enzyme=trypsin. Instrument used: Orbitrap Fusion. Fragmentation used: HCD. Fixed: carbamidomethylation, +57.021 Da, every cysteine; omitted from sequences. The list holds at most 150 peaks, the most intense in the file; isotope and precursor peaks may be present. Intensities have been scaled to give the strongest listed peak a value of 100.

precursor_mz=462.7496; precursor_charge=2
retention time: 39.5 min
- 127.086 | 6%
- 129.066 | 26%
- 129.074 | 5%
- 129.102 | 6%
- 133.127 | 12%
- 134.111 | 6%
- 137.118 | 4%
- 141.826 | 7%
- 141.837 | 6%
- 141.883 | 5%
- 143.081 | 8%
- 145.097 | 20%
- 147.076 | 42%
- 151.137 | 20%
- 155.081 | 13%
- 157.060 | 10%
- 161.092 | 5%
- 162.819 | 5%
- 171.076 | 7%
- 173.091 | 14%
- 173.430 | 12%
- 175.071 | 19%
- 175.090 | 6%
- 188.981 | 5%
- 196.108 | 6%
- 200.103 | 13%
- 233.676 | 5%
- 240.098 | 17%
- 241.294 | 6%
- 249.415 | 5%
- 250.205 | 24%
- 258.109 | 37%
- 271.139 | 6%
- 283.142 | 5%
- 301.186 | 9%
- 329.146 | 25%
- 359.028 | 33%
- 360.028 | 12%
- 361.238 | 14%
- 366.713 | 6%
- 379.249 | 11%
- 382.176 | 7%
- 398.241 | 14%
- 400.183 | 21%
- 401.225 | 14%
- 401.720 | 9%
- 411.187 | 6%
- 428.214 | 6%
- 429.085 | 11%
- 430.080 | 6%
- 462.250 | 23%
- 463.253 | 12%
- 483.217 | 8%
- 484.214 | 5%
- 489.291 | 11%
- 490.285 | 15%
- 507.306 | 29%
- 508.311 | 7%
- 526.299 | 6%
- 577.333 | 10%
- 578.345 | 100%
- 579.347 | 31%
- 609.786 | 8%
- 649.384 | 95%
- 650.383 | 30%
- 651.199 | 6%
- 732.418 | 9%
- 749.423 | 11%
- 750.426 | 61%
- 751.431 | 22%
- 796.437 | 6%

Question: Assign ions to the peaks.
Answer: 151.137 (y1), 250.205 (y2), 379.249 (y3), 507.306 (y4), 578.345 (y5), 649.384 (y6), 750.426 (y7), 175.071 (b2), 133.127 (y1-H2O), 134.111 (y1-NH3), 361.238 (y3-H2O), 489.291 (y4-H2O), 490.285 (y4-NH3), 732.418 (y7-H2O), 366.713 (y7-H2O²⁺), 157.060 (b2-H2O), 258.109 (b3-H2O), 329.146 (b4-H2O), 400.183 (b5-H2O), 147.076 (a2), 143.081 (int AA), 145.097 (int TA-CO), 155.081 (int TA-H2O), 173.091 (int TA), 200.103 (int AQ), 271.139 (int AAQ), 428.214 (int AQEV), 508.311 (y4 isotope), 579.347 (y5 isotope), 650.383 (y6 isotope), 751.431 (y7 isotope)

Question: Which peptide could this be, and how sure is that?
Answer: SSTAAQEVK[Label:2H(4)]
ID confidence: 99%
Lower-ranked matches: -

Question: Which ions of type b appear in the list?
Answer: b2.

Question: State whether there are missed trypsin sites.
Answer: No site was missed.